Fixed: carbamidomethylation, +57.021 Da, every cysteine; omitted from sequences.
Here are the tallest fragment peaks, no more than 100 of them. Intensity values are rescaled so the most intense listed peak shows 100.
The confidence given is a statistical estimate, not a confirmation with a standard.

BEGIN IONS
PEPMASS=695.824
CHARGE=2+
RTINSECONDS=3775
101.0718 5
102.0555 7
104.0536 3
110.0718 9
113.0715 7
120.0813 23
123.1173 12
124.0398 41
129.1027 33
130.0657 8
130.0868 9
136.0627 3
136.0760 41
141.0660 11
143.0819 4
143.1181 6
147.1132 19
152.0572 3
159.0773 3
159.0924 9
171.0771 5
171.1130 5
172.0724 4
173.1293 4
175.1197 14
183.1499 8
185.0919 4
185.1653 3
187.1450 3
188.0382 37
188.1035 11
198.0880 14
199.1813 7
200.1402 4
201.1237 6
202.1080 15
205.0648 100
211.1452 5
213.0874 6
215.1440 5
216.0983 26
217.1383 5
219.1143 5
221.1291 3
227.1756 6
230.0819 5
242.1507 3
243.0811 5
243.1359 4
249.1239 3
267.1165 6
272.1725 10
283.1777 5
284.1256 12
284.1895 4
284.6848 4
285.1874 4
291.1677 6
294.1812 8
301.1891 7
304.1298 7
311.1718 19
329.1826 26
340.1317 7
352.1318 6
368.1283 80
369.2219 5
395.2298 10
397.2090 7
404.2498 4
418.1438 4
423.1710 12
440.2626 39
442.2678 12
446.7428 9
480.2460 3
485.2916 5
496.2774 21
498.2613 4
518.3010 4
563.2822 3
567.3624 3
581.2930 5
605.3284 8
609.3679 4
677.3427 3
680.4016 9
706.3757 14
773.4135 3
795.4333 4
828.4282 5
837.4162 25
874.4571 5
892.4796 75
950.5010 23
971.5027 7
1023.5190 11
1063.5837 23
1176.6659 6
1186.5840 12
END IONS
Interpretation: GM[Oxidation]YMPDAITTFK
Certainty: confident, 99%
Not ruled out: none found
Monoisotopic mass: 1389.6309 Da | Source protein: Alkaline phosphatase (Esi_0016_0048, D7FLI4) | Residues: 272-283 | Measured neutral mass: 1389.633 Da | Stretches of unproven order: G1-M2
Fragment assignments: 205.0648 b2, 368.1283 b3, 892.4796 y8, 136.0760 immonium Y, 129.1027 y1-H2O, 120.0813 immonium F, 496.2774 y4, 147.1132 y1, 284.1256 int PDA, 1186.5840 y10, 1023.5190 y9, 141.0660 b2-CH4SO, 395.2298 y3, 446.7428 y8^2+, 680.4016 y6, 130.0868 y1-NH3, 294.1812 y2, 340.1317 a3, 397.2090 int PDAI, 304.1298 b3-CH4SO, 795.4333 y7, 609.3679 y5, 104.0536 immonium M
Likely also present: NTILIMTSNLGSK, charge 2, m/z 696.38; its peaks: 216.0983 b2, 291.1677 y3, 329.1826 b3, 404.2498 y4, 442.2678 b4, 605.3284 y6, 706.3757 y7, 837.4162 y8, 950.5010 y9, 1063.5837 y10, 1176.6659 y11

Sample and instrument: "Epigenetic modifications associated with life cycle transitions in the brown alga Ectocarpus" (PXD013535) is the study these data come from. Organism: Ectocarpus siliculosus. Recorded for this sample: strain: Ec32; material: histones from isolated nuclei; extract: acid-extracted histones, SDS-PAGE gel band, protease digest. Proteolysis: trypsin. Instrument: Q Exactive HF-X (fragmentation by HCD).